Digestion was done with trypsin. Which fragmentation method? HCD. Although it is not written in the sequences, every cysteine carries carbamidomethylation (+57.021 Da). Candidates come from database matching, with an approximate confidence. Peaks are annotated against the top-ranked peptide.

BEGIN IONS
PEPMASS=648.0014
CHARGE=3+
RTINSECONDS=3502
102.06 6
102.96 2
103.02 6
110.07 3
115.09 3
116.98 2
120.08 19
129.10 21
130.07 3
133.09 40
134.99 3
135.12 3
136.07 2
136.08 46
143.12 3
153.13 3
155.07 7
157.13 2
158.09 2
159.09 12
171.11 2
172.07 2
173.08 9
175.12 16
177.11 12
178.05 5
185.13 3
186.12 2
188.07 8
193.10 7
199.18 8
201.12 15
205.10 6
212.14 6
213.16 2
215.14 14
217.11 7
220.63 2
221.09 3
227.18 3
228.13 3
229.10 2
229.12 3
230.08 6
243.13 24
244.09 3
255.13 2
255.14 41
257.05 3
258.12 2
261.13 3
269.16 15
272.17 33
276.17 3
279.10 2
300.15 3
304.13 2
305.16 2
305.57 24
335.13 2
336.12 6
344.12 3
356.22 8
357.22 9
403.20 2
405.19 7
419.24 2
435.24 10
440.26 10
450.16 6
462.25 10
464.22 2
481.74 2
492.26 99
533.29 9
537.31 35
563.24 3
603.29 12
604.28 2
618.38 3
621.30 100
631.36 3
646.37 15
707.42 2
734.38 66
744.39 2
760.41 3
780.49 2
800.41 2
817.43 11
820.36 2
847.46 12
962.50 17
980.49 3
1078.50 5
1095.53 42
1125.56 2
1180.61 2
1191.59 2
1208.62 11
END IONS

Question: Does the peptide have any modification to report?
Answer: No, nothing to report.

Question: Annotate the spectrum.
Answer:
102.06: E immonium
120.08: F immonium
136.08: Y immonium
157.13: internal AL-CO
158.09: y1-NH3+
159.09: W immonium
172.07: internal NG
175.12: y1+
185.13: internal AL
193.10: internal GY-CO
199.18: internal IL-CO
201.12: internal DI-CO
215.14: internal LE-CO
221.09: internal GY
227.18: internal IL
228.13: internal LN
229.12: internal DI
243.13: internal LE
255.14: y2-NH3+
258.12: internal WA
272.17: y2+
276.17: b2+
279.10: internal YD
300.15: internal LEG
335.13: internal NGY
336.12: internal GYD
356.22: internal ILE
405.19: internal FWA
435.24: y3+
450.16: internal NGYD
462.25: b3+
492.26: y4+
533.29: b4+
603.29: y5-H2O+
618.38: a5+
621.30: y5+
646.37: b5+
734.38: y6+
760.41: b6+
800.41: b7-NH3+
817.43: b7+
847.46: y7+
962.50: y8+
980.49: b8+
1078.50: b9-NH3+
1095.53: b9+
1125.56: y9+
1180.61: a10+
1191.59: b10-NH3+
1208.62: b10+

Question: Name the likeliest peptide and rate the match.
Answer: KFWALNGYDILEGYPR [99%]